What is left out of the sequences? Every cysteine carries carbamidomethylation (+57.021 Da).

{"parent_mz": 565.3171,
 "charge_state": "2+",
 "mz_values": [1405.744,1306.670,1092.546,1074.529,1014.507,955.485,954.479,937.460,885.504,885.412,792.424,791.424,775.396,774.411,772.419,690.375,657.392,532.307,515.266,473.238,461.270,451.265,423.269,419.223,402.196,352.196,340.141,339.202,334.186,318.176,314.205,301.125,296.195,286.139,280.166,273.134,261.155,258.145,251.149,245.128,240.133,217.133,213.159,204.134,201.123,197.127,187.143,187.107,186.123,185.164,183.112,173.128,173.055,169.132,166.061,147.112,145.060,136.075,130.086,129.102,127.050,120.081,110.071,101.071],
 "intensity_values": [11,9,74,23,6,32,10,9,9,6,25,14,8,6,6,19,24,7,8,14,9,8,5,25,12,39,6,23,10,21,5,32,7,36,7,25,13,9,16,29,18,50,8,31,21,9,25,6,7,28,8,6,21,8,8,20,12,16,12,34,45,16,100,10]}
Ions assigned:
a2 217.133
y1-H2O 129.102
b2 245.128
y6 657.392
y1 147.112
imm. F 120.081
b4 473.238
y2 261.155
y1-NH3 130.086
y8 885.504
y4 461.270
y7 772.419
Possible identities: {"PFLDPVTVNK": "90%"}
PTMs: none | Calculated mass: 1128.6179 Da | Mass error: +1.5 ppm | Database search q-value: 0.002 | From protein: Phosphatidylinositol/phosphatidylcholine transfer protein (DASC09_051690, A0AAV5QTL2) | Observed mass: 1128.620 Da | Residues whose order the peaks leave open: P1-F2, P5-V6, T7-V8

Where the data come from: Species of origin: Saccharomycopsis capsularis. Sample conditions: strain: CBS7262; material: cells; time: vegetative growth, 3 days; medium: YPD agar. Protease for the digest: trypsin. Spectra were acquired on Q Exactive. Fragments with a clear isotope pattern were recalculated as singly charged ions.